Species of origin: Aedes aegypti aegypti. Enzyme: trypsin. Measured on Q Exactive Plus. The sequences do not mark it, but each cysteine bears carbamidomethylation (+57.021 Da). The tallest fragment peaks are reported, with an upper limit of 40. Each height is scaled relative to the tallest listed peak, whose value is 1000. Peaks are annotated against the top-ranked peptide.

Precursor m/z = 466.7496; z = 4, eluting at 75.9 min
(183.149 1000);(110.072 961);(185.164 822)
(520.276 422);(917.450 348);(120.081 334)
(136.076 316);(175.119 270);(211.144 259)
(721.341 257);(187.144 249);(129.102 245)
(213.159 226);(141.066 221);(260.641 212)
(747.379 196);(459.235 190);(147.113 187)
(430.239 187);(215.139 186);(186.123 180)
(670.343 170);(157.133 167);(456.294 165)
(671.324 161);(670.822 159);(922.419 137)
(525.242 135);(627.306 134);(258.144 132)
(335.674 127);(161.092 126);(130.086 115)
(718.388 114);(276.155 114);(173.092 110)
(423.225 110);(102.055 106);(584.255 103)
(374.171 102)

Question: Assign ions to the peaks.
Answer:
- y1 +K, 147.113
- y2 +E, 276.155
- y3 +F, 423.225
- y4 +P, 520.276
- y4^2, 260.641
- y7 +PYH, 917.450
- y11^2, 627.306
- y12^2 +S, 670.822
- y13^2 +T, 721.341
- b2 +LV, 213.159
- y1-18, 129.102
- y1-17, 130.086
- y2-18, 258.144
- a2, 185.164
- int. PI-28, 183.149
- int. IT-28, 187.144
- int. PI, 211.144
- int. IT, 215.139
- int. PFE, 374.171
- Imm-E, 102.055
- Imm-H, 110.072
- Imm-F, 120.081
- Imm-Y, 136.076
- y12^2 13C, 671.324

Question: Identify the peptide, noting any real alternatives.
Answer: LVPITSAAGHPYHPFEK (firm)

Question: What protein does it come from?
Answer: NADP-dependent oxidoreductase domain-containing protein (5564133, A0A903TYS2), residues 299 to 315.

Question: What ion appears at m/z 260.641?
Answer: The signal at m/z 260.641 is annotated y4^2: the last 4 residues (PFEK), charge 2+.

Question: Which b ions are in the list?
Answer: b2.